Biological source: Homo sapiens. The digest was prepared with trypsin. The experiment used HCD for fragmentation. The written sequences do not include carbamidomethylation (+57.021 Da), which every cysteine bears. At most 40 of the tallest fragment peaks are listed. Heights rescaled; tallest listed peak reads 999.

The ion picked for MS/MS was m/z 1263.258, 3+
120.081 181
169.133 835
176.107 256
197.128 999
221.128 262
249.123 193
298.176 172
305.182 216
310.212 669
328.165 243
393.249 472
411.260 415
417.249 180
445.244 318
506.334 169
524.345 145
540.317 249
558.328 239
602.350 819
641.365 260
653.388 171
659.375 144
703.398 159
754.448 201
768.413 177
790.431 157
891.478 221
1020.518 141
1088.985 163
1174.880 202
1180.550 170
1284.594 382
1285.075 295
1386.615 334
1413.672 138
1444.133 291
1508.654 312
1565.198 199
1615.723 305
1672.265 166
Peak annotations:
ion	m/z
int(PV)	197.128
int(PV-CO)	169.133
y6	602.350
int(PVL)	310.212
int(TPVL)	411.260
y24(2+)	1386.615
b4	445.244
y26(2+)	1508.654
y28(2+)	1615.723
y25(2+)	1444.133
a2	221.128
b6-H2O	641.365
b5-H2O	540.317
b3-H2O	328.165
b5	558.328
y9	891.478
y3	305.182
b7-H2O	754.448
y27(2+)	1565.198
b2	249.123
imm. F	120.081
a4	417.249
int(TPV)	298.176
int(PVLTLE)	653.388
y31(3+)	1180.550
y29(2+)	1672.265
y19(2+)	1088.985
y7	703.398
y8	790.431
int(PVLTL)	524.345
b6	659.375
y10	1020.518
y13	1413.672
Suggested sequence: FTPVLTLEDGFYEVDYNSFHETYETSTPSLSAK [99%]
Formula: C173H247N37O59 | Bonds covered: 15 of 32 | Species: Homo sapiens | Precursor neutral mass: 3786.752 Da | Order not shown by the fragments: F1-T2, P3-V4, G10-V14, D15-H20, E21-Y23, P28-L30, S31-K33